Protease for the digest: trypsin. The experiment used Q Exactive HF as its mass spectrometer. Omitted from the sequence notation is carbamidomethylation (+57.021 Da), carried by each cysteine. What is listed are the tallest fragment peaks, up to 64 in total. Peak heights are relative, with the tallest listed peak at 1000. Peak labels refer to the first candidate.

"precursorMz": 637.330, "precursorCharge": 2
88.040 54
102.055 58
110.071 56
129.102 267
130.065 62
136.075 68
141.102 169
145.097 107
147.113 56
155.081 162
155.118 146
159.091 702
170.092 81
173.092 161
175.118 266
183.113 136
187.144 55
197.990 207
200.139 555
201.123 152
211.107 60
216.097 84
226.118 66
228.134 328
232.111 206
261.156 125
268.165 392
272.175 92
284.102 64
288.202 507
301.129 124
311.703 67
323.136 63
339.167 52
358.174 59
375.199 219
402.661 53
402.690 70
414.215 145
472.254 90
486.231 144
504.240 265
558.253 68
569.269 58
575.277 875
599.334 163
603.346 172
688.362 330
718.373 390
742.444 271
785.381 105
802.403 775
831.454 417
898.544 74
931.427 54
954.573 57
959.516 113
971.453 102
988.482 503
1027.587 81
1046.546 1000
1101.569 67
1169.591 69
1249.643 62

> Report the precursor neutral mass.
1272.645 Da, found by subtracting 1.00728 from the m/z and multiplying the difference by 2.

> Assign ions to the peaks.
102.06 is immonium E; 129.10 is y(1)-H2O; 145.10 is a(2); 147.11 is y(1); 155.08 is b(2)-H2O; 159.09 is immonium W; 173.09 is b(2); 200.14 is int NI-CO; 228.13 is int NI; 261.16 is y(2); 268.17 is b(3)-H2O; 301.13 is int WN; 358.17 is y(3)-NH3; 375.20 is y(3); 414.22 is int LWN; 472.25 is b(4); 486.23 is y(4)-H2O; 504.24 is y(4); 558.25 is y(5)-NH3; 569.27 is b(5)-NH3; 575.28 is y(5); 688.36 is y(6); 785.38 is y(7)-NH3; 802.40 is y(7); 971.45 is y(8)-NH3; 988.48 is y(8); 1101.57 is y(9)

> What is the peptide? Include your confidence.
- ATLWNIAENNK 99%